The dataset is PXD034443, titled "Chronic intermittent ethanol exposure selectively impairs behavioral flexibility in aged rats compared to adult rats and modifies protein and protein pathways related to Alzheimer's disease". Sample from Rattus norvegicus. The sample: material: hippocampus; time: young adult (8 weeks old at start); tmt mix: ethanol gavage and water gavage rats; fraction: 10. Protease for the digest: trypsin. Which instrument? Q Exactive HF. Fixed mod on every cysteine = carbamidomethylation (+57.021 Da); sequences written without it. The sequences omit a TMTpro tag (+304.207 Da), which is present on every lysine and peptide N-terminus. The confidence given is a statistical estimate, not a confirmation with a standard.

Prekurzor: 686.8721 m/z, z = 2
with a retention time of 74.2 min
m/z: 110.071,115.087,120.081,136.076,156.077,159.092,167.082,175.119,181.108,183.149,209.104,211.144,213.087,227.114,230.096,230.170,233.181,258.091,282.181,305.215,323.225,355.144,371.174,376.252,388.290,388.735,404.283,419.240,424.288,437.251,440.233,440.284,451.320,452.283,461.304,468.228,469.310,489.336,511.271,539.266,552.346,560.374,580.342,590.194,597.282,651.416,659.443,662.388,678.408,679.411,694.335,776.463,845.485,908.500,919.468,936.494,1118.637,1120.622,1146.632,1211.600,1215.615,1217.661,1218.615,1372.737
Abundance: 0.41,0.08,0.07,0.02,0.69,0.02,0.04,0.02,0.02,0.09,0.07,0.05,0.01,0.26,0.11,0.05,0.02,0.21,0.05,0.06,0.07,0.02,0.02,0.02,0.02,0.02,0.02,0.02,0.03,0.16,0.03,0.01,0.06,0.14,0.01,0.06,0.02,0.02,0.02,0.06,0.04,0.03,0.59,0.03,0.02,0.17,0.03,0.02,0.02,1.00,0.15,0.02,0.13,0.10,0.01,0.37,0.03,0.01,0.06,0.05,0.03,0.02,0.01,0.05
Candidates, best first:
1. FQVPCPLAH, probability 0.99
Modifications: only the fixed ones
Bond coverage: 7 of 8
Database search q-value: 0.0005
Observed mass: 1371.730 Da
Cleavage: one end was not made by the enzyme
Stretches of unproven order: P6-L7
Marked peaks: imm. H at 110.071, imm. F at 120.081, y1 at 156.077, int. PL-CO at 183.149, y2-H2O at 209.104, int. PL at 211.144, y2 at 227.114, int. PC-CO at 230.096, int. PC at 258.091, int. PLA at 282.181, tag ion at 305.215, int. PCP at 355.144, int. CPL at 371.174, y4-H2O at 419.240, a1 at 424.288, y4 at 437.251, b1 at 452.283, int. PCPL at 468.228, int. PCPLA at 539.266, a2 at 552.346, b2 at 580.342, y5 at 597.282, a3 at 651.416, b3-NH3 at 662.388, b3 at 679.411, y6 at 694.335, b4 at 776.463, a5 at 908.500, b5-NH3 at 919.468, b5 at 936.494, a7 at 1118.637, b7 at 1146.632, b8 at 1217.661, parent at 1372.737